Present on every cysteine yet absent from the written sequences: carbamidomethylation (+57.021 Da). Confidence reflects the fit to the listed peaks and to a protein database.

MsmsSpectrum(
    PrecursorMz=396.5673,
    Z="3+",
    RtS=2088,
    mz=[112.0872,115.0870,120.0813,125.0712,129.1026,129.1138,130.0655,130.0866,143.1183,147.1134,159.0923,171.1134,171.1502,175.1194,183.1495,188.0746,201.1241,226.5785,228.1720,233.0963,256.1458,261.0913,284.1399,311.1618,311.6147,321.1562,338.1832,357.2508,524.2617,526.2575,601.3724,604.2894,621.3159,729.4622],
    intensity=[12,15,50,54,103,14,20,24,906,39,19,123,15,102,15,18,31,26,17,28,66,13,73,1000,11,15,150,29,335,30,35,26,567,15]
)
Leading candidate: MEVVKPFPLK
How sure: 90%
Alternative assignments: -
Modifications: none
Theoretical neutral mass: 1186.6784 Da
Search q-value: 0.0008
Neutral mass: 1186.680 Da
Order not fixed by the main ion series: M1-E2, P6-F7, P8-L9
Interpreted peaks: 147.1134 (y1+ +K), 357.2508 (y3+ +PL), 601.3724 (y5+ +PF), 729.4622 (y6+ +K), 261.0913 (b2+ +ME), 129.1026 (y1-H2O+), 130.0866 (y1-NH3+), 233.0963 (a2+), 120.0813 (immonium F)

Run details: Sample source (organism): Arabidopsis thaliana. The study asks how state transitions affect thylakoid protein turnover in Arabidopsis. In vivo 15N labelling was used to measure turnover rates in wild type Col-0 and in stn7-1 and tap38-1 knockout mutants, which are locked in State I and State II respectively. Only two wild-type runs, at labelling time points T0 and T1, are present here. Sample details: strain: Col-0; genotype: wild type; treatment: 15N metabolic labelling. Digestion protease: trypsin. Mass spectrometer Orbitrap Exploris 240, fragmentation HCD.